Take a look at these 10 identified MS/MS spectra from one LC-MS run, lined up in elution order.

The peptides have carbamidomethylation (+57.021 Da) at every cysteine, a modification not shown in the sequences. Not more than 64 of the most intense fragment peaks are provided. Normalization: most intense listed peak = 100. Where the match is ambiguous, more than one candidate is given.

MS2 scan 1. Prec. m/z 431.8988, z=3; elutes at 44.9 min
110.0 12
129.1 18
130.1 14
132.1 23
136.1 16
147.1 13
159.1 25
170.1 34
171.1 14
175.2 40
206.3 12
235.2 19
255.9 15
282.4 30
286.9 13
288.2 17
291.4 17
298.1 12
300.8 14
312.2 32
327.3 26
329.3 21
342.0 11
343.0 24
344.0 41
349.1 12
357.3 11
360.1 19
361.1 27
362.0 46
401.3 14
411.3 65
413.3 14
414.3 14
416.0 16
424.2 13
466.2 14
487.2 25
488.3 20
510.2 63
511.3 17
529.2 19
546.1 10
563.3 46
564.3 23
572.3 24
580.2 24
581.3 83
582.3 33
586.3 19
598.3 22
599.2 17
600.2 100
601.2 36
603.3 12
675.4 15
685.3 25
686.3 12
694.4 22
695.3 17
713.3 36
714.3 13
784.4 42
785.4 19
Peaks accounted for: 110.0 -> immonium H, 159.1 -> b2^2, 175.2 -> y1, 300.8 -> b5^2, 312.2 -> y2, 357.3 -> b6^2, 411.3 -> y3, 510.2 -> y4, 511.3 -> y4 isotope, 529.2 -> b4, 581.3 -> y5, 582.3 -> y5 isotope, 600.2 -> b5, 601.2 -> b5 isotope, 694.4 -> y6, 713.3 -> b6, 714.3 -> b6 isotope, 784.4 -> b7, 785.4 -> b7 isotope
Rank 1: CRDPALAVVHR, 0.99
Formula: C54H92N20O15S
Monoisotopic mass: 1292.6772 Da
Share of listed intensity explained: 43%
From protein: SPARC-related modular calcium-binding protein 1 (Smoc1, Q8BLY1)

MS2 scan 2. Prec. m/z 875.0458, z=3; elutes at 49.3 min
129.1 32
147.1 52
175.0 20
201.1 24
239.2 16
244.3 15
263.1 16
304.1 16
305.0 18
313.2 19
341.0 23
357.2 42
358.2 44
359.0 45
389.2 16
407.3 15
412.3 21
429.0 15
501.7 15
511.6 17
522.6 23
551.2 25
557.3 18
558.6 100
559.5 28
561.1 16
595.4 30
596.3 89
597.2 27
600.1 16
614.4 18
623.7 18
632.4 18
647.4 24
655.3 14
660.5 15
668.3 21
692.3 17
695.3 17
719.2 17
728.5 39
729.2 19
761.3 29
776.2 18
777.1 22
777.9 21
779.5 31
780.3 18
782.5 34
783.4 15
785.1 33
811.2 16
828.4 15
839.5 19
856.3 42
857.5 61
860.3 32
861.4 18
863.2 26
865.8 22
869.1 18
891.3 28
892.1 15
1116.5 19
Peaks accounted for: 175.0 -> y1, 304.1 -> y2, 623.7 -> b13-H2O^2, 647.4 -> y5, 668.3 -> b14^2, 776.2 -> y6, 860.3 -> b9, 861.4 -> b9 isotope, 869.1 -> prec-H2O^3, 891.3 -> y7, 1116.5 -> y9
Rank 1: SADAGSQKDSDDSAATPQDETIEER, 0.90
Formula: C102H163N31O50
Monoisotopic mass: 2622.1165 Da
Share of listed intensity explained: 14%
From protein: Triple functional domain protein (Trio, Q0KL02)

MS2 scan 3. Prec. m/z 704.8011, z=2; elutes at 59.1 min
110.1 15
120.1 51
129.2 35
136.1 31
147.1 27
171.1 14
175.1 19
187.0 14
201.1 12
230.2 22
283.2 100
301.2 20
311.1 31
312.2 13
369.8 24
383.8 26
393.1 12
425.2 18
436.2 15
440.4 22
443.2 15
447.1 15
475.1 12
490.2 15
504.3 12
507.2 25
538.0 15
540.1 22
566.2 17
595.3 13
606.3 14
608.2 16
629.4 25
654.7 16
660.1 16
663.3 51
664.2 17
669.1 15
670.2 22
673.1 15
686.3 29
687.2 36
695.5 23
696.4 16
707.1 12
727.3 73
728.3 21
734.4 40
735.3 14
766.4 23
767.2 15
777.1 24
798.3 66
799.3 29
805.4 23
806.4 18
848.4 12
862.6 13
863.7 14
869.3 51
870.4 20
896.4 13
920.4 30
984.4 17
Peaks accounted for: 136.1 -> immonium Y, 175.1 -> y1, 283.2 -> a2, 311.1 -> b2, 425.2 -> b3, 436.2 -> y3, 507.2 -> y4, 540.1 -> b4, 670.2 -> y5, 727.3 -> y6, 728.3 -> y6 isotope, 798.3 -> y7, 799.3 -> y7 isotope, 869.3 -> y8, 870.4 -> y8 isotope, 984.4 -> y9
Rank 1: FYNDAAGYAM(+15.99)NR, 0.99
Formula: C61H85N17O20S
Monoisotopic mass: 1407.5877 Da
Share of listed intensity explained: 37%
From protein: E3 ubiquitin-protein ligase MYCBP2 (Mycbp2, Q7TPH6)

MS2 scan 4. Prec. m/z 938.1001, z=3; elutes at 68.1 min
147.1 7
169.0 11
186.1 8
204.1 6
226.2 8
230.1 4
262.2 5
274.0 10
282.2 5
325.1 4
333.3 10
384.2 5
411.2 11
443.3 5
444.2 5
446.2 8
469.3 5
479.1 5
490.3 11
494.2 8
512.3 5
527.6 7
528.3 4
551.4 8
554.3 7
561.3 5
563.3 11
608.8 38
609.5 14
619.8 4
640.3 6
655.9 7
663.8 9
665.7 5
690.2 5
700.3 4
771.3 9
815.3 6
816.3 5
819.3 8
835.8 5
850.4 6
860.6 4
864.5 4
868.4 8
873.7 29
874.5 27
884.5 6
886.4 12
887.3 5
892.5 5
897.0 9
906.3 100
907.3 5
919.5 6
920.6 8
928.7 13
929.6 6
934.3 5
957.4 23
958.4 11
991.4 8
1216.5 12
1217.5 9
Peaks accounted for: 169.0 -> b2-H2O, 230.1 -> a3, 262.2 -> y2, 333.3 -> y3, 443.3 -> b5, 446.2 -> y4, 561.3 -> y5, 563.3 -> b13^2, 608.8 -> y11^2, 619.8 -> b14^2, 815.3 -> b9, 819.3 -> y7, 868.4 -> b10-H2O, 886.4 -> b10, 887.3 -> b10 isotope, 928.7 -> y17^2, 934.3 -> y8, 957.4 -> b11, 958.4 -> b11 isotope, 991.4 -> y9, 1216.5 -> y11, 1217.5 -> y11 isotope
Rank 1: EGAGKADDAAAPALETQPQGDEEDIASR, 0.99
Formula: C114H182N34O49
Monoisotopic mass: 2811.2795 Da
Share of listed intensity explained: 35%
From protein: SPARC-related modular calcium-binding protein 2 (Smoc2, Q8CD91)

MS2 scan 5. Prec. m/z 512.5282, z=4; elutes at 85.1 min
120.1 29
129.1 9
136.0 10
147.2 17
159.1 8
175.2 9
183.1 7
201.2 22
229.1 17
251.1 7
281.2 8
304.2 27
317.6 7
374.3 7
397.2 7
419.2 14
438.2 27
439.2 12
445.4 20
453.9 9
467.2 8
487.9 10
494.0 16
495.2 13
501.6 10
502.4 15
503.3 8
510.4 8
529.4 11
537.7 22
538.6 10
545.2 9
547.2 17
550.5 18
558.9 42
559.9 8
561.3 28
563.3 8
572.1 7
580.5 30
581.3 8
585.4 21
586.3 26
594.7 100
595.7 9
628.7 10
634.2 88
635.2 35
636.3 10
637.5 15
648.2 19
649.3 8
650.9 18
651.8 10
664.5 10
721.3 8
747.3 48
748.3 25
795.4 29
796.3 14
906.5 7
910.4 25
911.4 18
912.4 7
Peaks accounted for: 175.2 -> y1, 251.1 -> b2, 304.2 -> y2, 317.6 -> y5^2, 374.3 -> y6^2, 419.2 -> y3, 445.4 -> b8^2, 547.2 -> y4, 558.9 -> b10^2, 594.7 -> b11^2, 634.2 -> y5, 635.2 -> y5 isotope, 650.9 -> b12^2, 721.3 -> b6, 747.3 -> y6, 748.3 -> y6 isotope
Rank 1: HLDKNLPAINALISQDER, 0.99
Formula: C88H147N27O29
Monoisotopic mass: 2046.0858 Da
Share of listed intensity explained: 41%

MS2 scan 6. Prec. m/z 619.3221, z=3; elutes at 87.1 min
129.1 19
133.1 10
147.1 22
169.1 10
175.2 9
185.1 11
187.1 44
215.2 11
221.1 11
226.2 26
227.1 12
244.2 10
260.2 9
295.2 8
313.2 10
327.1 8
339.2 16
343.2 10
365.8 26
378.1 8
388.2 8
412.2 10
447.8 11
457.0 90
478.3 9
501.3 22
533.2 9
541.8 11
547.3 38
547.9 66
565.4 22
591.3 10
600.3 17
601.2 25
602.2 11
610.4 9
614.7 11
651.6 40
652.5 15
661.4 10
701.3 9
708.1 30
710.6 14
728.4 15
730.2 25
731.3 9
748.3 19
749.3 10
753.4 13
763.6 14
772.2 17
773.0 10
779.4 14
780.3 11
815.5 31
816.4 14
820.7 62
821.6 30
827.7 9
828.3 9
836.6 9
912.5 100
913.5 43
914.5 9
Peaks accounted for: 175.2 -> y1, 388.2 -> y3, 457.0 -> y8^2, 501.3 -> y4, 533.2 -> b4, 600.3 -> y5, 728.4 -> y6, 730.2 -> b6-H2O, 748.3 -> b6, 749.3 -> b6 isotope, 815.5 -> y7, 816.4 -> y7 isotope, 828.3 -> b7-NH3, 912.5 -> y8, 913.5 -> y8 isotope
Rank 1: LCCVQSPVPSQVINVR, 0.99
Formula: C78H134N24O24S2
Monoisotopic mass: 1854.9444 Da
Share of listed intensity explained: 33%
From protein: Piwi-like protein 2 (Piwil2, Q8CDG1)

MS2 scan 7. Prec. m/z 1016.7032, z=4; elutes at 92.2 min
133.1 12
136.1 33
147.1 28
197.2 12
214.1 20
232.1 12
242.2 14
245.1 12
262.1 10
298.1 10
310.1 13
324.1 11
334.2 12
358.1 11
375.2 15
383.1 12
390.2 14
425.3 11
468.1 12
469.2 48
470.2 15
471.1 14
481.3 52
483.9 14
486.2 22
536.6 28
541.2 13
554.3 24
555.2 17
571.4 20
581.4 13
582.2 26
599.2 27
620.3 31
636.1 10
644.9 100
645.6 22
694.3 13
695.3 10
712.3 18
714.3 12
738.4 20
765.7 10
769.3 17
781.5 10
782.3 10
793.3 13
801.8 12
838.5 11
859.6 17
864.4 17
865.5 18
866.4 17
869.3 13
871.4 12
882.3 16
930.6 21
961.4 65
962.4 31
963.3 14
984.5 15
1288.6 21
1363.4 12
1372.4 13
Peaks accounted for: 136.1 -> immonium Y, 214.1 -> a2, 242.2 -> b2, 245.1 -> y2-NH3, 262.1 -> y2, 390.2 -> y3, 468.1 -> b4-H2O, 469.2 -> b4-NH3, 470.2 -> b4-NH3 isotope, 481.3 -> y8^2, 486.2 -> b4, 582.2 -> b5-NH3, 599.2 -> b5, 620.3 -> y5, 644.9 -> y11^2, 694.3 -> b6-H2O, 712.3 -> b6, 838.5 -> y24^3, 864.4 -> y7, 930.6 -> y17^2, 961.4 -> y8, 962.4 -> y8 isotope, 1288.6 -> y11
Rank 1: QLEDILSTYCVDNNQGGPAEEGAQGEPTEPEDTEKSR, 0.90
Formula: C166H259N47O70S
Monoisotopic mass: 4062.7873 Da
Share of listed intensity explained: 51%
From protein: Alpha-taxilin (Txlna, Q6PAM1)

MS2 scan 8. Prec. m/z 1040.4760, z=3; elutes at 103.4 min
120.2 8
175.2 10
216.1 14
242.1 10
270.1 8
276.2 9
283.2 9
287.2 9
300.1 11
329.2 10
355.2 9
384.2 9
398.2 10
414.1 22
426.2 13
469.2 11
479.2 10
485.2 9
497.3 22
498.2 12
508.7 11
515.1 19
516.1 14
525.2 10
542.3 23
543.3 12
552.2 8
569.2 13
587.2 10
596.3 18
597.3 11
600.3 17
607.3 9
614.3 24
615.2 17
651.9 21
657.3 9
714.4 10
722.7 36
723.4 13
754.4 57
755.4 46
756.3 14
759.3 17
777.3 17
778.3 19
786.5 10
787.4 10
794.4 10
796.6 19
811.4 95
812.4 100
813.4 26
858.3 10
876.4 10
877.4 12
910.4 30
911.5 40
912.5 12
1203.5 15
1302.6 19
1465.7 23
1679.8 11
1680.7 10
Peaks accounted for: 120.2 -> immonium F, 175.2 -> y1, 300.1 -> b3-H2O or y3-NH3, 329.2 -> y6^2, 414.1 -> y4, 525.2 -> y5-NH3, 542.3 -> y5, 657.3 -> y6, 722.7 -> y14^2, 786.5 -> y7, 787.4 -> y15-H2O^2, 796.6 -> y15^2, 1203.5 -> a11, 1302.6 -> b12
Rank 1: TSEPEEEDVSQAILFPATGATCEDQPAAR, 0.90
Formula: C130H203N35O52S
Monoisotopic mass: 3118.4037 Da
Share of listed intensity explained: 18%
From protein: Inhibin alpha chain (Inha, Q04997)

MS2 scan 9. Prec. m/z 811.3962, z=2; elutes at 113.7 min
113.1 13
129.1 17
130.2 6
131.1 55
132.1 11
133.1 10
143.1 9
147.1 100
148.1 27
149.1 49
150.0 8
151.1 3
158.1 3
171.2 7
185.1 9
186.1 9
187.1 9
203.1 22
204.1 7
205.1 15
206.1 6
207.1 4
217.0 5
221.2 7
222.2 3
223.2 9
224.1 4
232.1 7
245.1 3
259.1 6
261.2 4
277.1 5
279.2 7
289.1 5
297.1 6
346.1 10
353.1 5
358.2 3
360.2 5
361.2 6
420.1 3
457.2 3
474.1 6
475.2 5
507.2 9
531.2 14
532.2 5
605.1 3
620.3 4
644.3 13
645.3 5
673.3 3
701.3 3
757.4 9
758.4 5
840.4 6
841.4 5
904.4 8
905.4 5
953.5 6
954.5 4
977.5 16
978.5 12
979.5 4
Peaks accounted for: 232.1 -> y2, 346.1 -> b3, 361.2 -> y3, 531.2 -> y5, 532.2 -> y5 isotope, 605.1 -> b5, 644.3 -> y6, 645.3 -> y6 isotope, 701.3 -> b6-NH3, 757.4 -> y7, 758.4 -> y7 isotope, 904.4 -> y8, 905.4 -> y8 isotope
Rank 1: NACQMLM(+15.99)ILGLEGR, 0.90
Formula: C66H116N20O21S3
Monoisotopic mass: 1620.7786 Da
Share of listed intensity explained: 14%

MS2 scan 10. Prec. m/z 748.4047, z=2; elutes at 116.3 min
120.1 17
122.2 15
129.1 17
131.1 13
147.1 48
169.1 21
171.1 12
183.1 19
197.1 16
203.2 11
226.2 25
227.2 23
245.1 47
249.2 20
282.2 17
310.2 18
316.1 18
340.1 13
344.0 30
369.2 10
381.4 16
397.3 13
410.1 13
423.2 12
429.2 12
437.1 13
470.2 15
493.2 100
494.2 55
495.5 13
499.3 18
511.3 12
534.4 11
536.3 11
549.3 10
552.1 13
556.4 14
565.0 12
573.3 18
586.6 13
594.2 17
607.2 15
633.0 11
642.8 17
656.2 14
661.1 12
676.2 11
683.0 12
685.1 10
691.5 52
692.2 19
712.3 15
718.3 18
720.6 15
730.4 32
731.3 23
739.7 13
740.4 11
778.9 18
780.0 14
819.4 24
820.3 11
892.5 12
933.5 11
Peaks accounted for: 249.2 -> y2, 282.2 -> b3, 381.4 -> b4, 493.2 -> y4, 607.2 -> b6, 718.3 -> y6, 739.7 -> prec-H2O^2
Rank 1: LAPVLLGNPQPM(+15.99)VM, 0.98
Formula: C67H114N16O18S2
Monoisotopic mass: 1494.7938 Da
Share of listed intensity explained: 16%
From protein: Anaphase-promoting complex subunit 1 (Anapc1, P53995)

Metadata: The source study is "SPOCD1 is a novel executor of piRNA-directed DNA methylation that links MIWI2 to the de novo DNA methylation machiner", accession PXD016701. The sample derives from Mus musculus. Conditions of this sample: material: foetal testis; time: embryonic day 16.5; genotype: wild type; treatment: benzonase; extract: anti-HA immunoprecipitation. enzyme=trypsin. Fragmentation: HCD; instrument: Orbitrap Fusion Lumos. Expect fragment mass errors of up to 0.5 m/z.